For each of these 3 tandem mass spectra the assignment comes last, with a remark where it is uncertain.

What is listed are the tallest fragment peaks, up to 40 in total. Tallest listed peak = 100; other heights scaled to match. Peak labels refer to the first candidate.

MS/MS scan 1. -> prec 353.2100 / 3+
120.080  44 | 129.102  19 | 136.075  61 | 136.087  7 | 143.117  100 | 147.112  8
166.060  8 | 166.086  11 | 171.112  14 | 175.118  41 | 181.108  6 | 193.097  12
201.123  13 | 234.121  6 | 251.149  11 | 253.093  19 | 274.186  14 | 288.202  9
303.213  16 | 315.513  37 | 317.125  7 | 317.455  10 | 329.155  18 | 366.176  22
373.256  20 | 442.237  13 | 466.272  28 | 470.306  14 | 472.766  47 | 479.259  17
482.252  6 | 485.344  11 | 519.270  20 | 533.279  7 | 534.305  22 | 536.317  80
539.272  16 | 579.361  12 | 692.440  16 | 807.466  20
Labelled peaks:
imm. Y: 136.075
y7^2: 472.766
y1: 175.118
y7^3: 315.513
y3: 466.272
b3: 366.176
y6: 807.466
b4: 479.259
y5: 692.440
y2: 303.213
y4: 579.361
b2: 251.149
Suggested sequence: IHDLLYKR, probability 99%
Mods: none | Protein's organism: Caenorhabditis elegans | Precursor neutral mass: 1056.608 Da | Order not shown by the fragments: none

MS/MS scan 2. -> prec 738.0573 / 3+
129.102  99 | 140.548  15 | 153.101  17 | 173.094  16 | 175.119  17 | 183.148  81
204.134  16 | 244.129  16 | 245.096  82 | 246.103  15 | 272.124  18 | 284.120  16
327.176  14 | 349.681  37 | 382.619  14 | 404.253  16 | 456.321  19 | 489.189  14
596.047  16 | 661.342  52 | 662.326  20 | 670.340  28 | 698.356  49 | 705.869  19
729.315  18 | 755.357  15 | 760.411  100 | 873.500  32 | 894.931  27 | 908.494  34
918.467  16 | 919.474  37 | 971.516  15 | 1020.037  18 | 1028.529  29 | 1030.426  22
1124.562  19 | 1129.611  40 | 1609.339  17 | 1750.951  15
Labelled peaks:
y7: 760.411
y1-H2O: 129.102
y6: 661.342
b6: 698.356
b6^2: 349.681
b8: 908.494
y8: 873.500
b12^2: 670.340
b10: 1124.562
b2: 272.124
a2: 244.129
y4: 404.253
y2: 204.134
Suggested sequence: VD(+57.02)GNRVPITDNTIVEQSLGK, probability 60%; else (+57.02)-VDGNRVPITDNTIVEQSLGK, probability 25%
Protein's organism: Caenorhabditis elegans | Precursor neutral mass: 2211.150 Da

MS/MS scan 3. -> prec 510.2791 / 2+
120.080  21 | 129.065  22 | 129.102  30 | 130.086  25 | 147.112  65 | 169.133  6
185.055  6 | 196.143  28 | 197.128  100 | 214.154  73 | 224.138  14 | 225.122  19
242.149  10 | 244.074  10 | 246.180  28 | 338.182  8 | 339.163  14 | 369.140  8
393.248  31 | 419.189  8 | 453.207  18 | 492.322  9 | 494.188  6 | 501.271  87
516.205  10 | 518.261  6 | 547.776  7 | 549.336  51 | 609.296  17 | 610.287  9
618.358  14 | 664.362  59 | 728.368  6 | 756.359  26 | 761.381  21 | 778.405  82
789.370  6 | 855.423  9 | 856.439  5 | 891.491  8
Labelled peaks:
precursor-H2O^2: 501.271
y7: 778.405
a2: 214.154
y1: 147.112
y6: 664.362
y5: 549.336
y3: 393.248
y1-H2O: 129.102
y2: 246.180
b7-H2O: 756.359
y1-NH3: 130.086
imm. F: 120.080
y7-NH3: 761.381
b2-NH3: 225.122
b4-H2O: 453.207
b6-H2O: 609.296
b2-H2O: 224.138
b3-NH3: 339.163
b2: 242.149
int N(+0.98)GVF: 419.189
y8: 891.491
b3-H2O: 338.182
Suggested sequence: QINN(+0.98)GVFVK, probability 99%
Mods: deamidation on N4 | Protein's organism: Caenorhabditis elegans | Precursor neutral mass: 1018.544 Da | Order not shown by the fragments: G5-V6

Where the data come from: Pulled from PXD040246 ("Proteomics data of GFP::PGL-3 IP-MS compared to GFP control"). Source species: Caenorhabditis elegans. Sample details: material: embryos; treatment: heat stress (26 °C); extract: GFP-Trap immunoprecipitation. Proteins were cut into peptides with trypsin. For these measurements the instrument was Orbitrap Exploris 480 and fragmentation was done by HCD.